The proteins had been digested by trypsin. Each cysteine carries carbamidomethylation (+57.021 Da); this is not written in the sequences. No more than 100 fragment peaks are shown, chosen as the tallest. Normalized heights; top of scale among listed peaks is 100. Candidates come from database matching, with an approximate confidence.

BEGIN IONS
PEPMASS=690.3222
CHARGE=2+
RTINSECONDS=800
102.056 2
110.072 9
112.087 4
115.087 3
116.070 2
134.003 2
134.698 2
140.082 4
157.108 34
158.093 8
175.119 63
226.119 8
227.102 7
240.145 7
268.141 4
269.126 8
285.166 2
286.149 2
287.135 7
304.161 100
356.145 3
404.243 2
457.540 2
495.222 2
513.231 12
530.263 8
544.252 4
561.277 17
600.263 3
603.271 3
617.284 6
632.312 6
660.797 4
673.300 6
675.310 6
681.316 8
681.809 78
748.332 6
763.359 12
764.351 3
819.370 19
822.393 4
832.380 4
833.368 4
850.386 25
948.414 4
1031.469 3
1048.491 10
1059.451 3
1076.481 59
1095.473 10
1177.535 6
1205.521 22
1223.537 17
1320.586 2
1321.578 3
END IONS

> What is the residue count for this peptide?
It contains 11 residues.

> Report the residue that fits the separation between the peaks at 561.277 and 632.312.
A residue mass of 71.037, that of alanine (A), matches the observed gap of 71.035.

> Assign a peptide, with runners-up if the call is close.
RQFEAMSPEER - 99%

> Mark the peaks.
304.161 = y2, 681.809 = precursor-NH3++, 175.119 = y1, 1076.481 = b9, 157.108 = y1-H2O, 850.386 = b7, 1205.521 = b10, 819.370 = y7, 1223.537 = y10, 561.277 = b4, 763.359 = b6, 513.231 = y4-NH3, 1095.473 = y9, 1048.491 = a9, 681.316 = precursor-H2O++, 158.093 = y1-NH3, 530.263 = y4, 227.102 = internal PE, 287.135 = y2-NH3, 617.284 = y5, 1177.535 = a10, 632.312 = b5, 748.332 = y6, 948.414 = y8, 544.252 = b4-NH3, 112.087 = immonium R-NH3, 833.368 = b7-NH3, 268.141 = b2-NH3, 822.393 = a7, 832.380 = b7-H2O, 600.263 = y5-NH3, 356.145 = internal PEE, 1059.451 = b9-NH3, 603.271 = b10++, 286.149 = y2-H2O, 285.166 = b2, 102.056 = immonium E, 404.243 = a3